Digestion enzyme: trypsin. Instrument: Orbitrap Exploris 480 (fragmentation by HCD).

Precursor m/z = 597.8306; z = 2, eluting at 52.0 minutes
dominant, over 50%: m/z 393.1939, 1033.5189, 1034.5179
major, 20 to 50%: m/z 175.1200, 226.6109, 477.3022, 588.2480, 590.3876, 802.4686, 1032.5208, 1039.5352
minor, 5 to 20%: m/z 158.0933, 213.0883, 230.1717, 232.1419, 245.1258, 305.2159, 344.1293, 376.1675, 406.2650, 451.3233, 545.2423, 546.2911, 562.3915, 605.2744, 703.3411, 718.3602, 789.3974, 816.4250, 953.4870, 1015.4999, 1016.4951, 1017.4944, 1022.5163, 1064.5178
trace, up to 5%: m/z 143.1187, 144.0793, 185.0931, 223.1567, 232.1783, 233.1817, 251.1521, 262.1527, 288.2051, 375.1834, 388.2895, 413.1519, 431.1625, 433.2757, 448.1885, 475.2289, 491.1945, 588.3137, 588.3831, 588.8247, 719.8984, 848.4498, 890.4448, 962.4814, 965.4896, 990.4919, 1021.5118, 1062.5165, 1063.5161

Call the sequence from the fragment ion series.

Precursor neutral mass is 1193.647 Da (m/z 597.8306, charge state 2+).

Here is the y series, read from the C-terminus and starting from water plus a proton (19.018):
y1 175.1200: +156.1022 = R
y2 262.1527: +87.0327 = S
y3 393.1939: +131.0412 = M
y5 605.2744: +212.0805 = a gap that may be D + P (this step gives no order)
y6 718.3602: +113.0858 = L/I
y7 789.3974: +71.0372 = A
From the final y ion to the whole peptide (MH+): 405.26 = T with the terminal +304.21

Take a proton (1.007) as the start and read the b series from the N-terminus:
b1 406.2650: +405.2577 = T with the terminal +304.21
b2 477.3022: +71.0372 = A
b3 590.3876: +113.0854 = L/I
b5 802.4686: +212.0810 = a gap that may be D + P (this step gives no order)
Gap between the last b ion and the whole peptide (MH+, less water): 374.17 = an open gap

So far the sequence reads [TMTpro]-TAL[gap 212.0810]MSR, with masses in place of the unread parts. Mass does not tell L from I, so L stands for either.

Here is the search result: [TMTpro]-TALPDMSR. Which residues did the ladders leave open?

- PD: calculated 212.080, observed 212.0810
Peptide mass: 1193.640 Da (calculated).

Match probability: 0.99
Peaks accounted for: 158.0933 = y1-NH3 | 175.1200 = y1 | 185.0931 = int. PD-CO | 213.0883 = int. PD | 245.1258 = y2-NH3 | 262.1527 = y2 | 305.2159 = whole tag | 344.1293 = int. PDM | 375.1834 = y3-H2O | 376.1675 = y3-NH3 | 393.1939 = y3 | 406.2650 = b1 | 431.1625 = int. PDMS | 477.3022 = b2 | 491.1945 = y4-NH3 | 562.3915 = a3 | 588.2480 = y5-NH3 | 588.8247 = p-H2O 2+ | 590.3876 = b3 | 605.2744 = y5 | 718.3602 = y6 | 789.3974 = y7 | 802.4686 = b5